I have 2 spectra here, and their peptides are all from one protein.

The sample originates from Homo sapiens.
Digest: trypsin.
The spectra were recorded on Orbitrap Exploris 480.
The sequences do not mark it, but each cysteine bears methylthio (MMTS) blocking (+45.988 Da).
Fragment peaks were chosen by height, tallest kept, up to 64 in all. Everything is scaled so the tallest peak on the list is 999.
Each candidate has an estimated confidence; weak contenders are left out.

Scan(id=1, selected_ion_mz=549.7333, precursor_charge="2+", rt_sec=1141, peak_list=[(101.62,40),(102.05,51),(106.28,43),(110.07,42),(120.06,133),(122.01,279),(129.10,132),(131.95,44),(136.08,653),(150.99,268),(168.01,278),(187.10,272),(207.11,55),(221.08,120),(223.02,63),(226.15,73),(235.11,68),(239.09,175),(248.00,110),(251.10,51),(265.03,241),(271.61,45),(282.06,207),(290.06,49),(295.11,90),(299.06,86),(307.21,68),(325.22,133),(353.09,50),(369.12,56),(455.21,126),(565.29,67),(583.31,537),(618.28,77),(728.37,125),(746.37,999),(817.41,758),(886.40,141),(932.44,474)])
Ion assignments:
168.01,y1 +C
282.06,y2 +N
353.09,y3 +A
226.15,b2 +KP
583.31,b5 +VEE
746.37,b6 +Y
817.41,b7 +A
265.03,y2-NH3
307.21,b3-H2O
565.29,b5-H2O
728.37,b6-H2O
455.21,internal PVEE
618.28,internal PVEEY
102.05,E immonium
136.08,Y immonium
Best match: KPVEEYANC
Certainty: 99%

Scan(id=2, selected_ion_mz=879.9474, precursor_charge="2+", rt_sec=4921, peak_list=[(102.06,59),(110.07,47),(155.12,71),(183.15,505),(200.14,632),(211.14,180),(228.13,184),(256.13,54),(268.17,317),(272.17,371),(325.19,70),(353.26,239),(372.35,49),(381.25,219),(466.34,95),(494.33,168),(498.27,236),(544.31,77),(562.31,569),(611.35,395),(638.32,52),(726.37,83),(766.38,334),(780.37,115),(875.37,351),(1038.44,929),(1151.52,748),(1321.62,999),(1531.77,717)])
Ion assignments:
272.17,y2 +PR
498.27,y4 +PE
611.35,y5 +L
726.37,y6 +D
875.37,y7 +C
1038.44,y8 +Y
1151.52,y9 +L
1321.62,y11 +GL
1531.77,y13 +PI
766.38,y13++
228.13,b2 +NI
325.19,b3 +P
200.14,a2
211.14,internal IP
268.17,internal PIG
381.25,internal IPIG
494.33,internal PIGLL
102.06,E immonium
Best match: NIPIGLLYCDLPEPR
Certainty: 99%

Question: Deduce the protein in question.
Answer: Serotransferrin (TF, P02787).

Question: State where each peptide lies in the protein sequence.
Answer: NIPIGLLYCDLPEPR (148-162), KPVEEYANC (588-596).

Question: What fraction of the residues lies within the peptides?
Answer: The peptides cover 24 of the 698 residues, i.e. 3%.